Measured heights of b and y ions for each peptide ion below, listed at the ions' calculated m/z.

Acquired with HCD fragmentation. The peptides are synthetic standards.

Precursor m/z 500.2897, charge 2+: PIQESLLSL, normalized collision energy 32
132.102;660 = y1
211.144;130 = b2
219.134;1000 = y2
332.218;60 = y3
339.203;330 = b3
468.245;250 = b4
555.277;350 = b5
668.361;270 = b6

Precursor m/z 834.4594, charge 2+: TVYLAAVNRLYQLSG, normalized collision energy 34
163.071;230 = y2
201.123;1000 = b2
276.155;90 = y3
364.187;700 = b3
404.214;70 = y4
477.271;120 = b4
494.782;90 = b9^2
548.308;70 = b5
619.345;60 = b6
718.413;20 = b7
836.462;60 = y7
950.505;290 = y8
988.557;190 = b9
1049.574;280 = y9
1101.641;230 = b10
1120.611;550 = y10
1191.648;690 = y11
1264.705;280 = b11
1304.732;230 = y12
1392.763;240 = b12
1467.795;220 = y13

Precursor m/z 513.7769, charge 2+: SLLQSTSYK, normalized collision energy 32
147.113;60 = y1
201.123;650 = b2
310.176;80 = y2
314.207;70 = b3
357.177;20 = y6^2
397.208;130 = y3
413.719;90 = y7^2
498.256;110 = y4
585.288;620 = y5
713.346;600 = y6
826.430;1000 = y7
939.515;10 = y8

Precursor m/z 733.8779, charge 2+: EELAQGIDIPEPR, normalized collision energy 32
175.119;50 = y1
259.092;610 = b2
272.172;650 = y2
372.177;220 = b3
401.214;30 = y3
443.214;60 = b4
498.267;690 = y4
571.272;20 = b5
611.351;780 = y5
628.294;20 = b6
726.378;440 = y6
839.462;130 = y7
856.405;20 = b8
896.484;1000 = y8
1024.542;440 = y9
1095.579;430 = y10
1208.663;90 = y11

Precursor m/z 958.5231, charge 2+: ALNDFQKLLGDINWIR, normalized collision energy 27
175.119;200 = y1
689.325;200 = b6
701.409;400 = y5
751.928;200 = y12^2
866.462;400 = y14^2
873.458;800 = y7
930.504;400 = b8
986.542;800 = y8
1043.588;400 = b9
1099.626;1000 = y9
1215.637;200 = b11
1227.721;600 = y10
1355.779;200 = y11

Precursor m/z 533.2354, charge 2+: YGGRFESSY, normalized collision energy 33
182.081;1000 = y1
221.092;90 = b2
269.113;410 = y2
355.666;30 = b6^2
399.182;40 = b7^2
434.215;110 = b4
581.283;50 = b5
710.326;490 = b6
797.358;410 = b7
845.379;240 = y7
884.390;590 = b8
902.400;870 = y8

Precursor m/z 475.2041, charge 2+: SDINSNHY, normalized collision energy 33
182.081;290 = y1
203.066;560 = b2
316.150;40 = b3
319.140;630 = y2
374.175;20 = y6^2
430.193;20 = b4
433.183;150 = y3
520.215;410 = y4
634.258;1000 = y5
747.342;460 = y6
862.369;80 = y7

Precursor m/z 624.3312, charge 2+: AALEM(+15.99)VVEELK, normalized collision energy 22
143.081;114 = b2
147.113;229 = y1
256.166;171 = b3
260.197;143 = y2
385.208;114 = b4
389.239;114 = y3
496.752;171 = y8^2
518.282;257 = y4
532.244;86 = b5
553.294;1000 = y9^2
588.813;143 = y10^2
617.350;229 = y5
631.312;143 = b6
716.419;171 = y6
730.380;171 = b7
859.423;86 = b8
863.454;371 = y7
988.466;114 = b9
992.497;428 = y8
1101.550;200 = b10
1105.581;171 = y9

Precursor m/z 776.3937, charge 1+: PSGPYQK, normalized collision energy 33
147.113;80 = y1
242.114;360 = b3
275.171;400 = y2
339.166;100 = b4
438.235;190 = y3
502.230;490 = b5
535.287;620 = y4
592.309;1000 = y5
630.288;480 = b6
679.341;690 = y6

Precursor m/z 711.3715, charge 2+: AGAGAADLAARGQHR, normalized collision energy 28
175.119;420 = y1
257.124;20 = b4
312.178;30 = y2
328.162;40 = b5
398.220;10 = y7^2
399.199;20 = b6
454.762;1000 = y8^2
497.258;80 = y4
512.276;40 = y9^2
514.226;60 = b7
583.313;20 = y11^2
611.824;20 = y12^2
624.316;20 = b14^2
627.310;20 = b8
647.342;60 = y13^2
675.853;20 = y14^2
698.347;10 = b9
925.485;40 = b11
1110.565;30 = b13
1247.624;220 = b14

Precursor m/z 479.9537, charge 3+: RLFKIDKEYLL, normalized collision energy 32
132.102;640 = y1
245.186;120 = y2
270.192;100 = b2
273.182;20 = b4^2
329.724;170 = b5^2
387.237;80 = b6^2
417.261;340 = b3
451.285;230 = b7^2
515.806;370 = b8^2
545.356;580 = b4
597.338;1000 = b9^2
653.880;690 = b10^2
658.440;90 = b5
665.387;30 = y5
773.467;150 = b6
780.414;120 = y6
893.498;30 = y7
901.562;70 = b7
1030.604;50 = b8
1193.668;10 = b9

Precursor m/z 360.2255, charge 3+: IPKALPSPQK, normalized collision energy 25
147.113;70 = y1
186.616;40 = y3^2
211.144;20 = b2
262.184;30 = b5^2
275.171;40 = y2
278.658;280 = y5^2
310.710;20 = b6^2
339.239;30 = b3
372.224;550 = y3
410.276;280 = b4
434.766;160 = y8^2
459.256;200 = y4
483.293;1000 = y9^2
523.360;130 = b5
556.309;550 = y5
669.393;90 = y6
707.445;10 = b7
740.430;430 = y7
868.525;60 = y8

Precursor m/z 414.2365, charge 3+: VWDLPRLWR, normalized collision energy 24
175.119;10 = y1
286.155;40 = b2
364.222;30 = y5^2
420.764;220 = y6^2
478.277;720 = y7^2
571.317;1000 = y8^2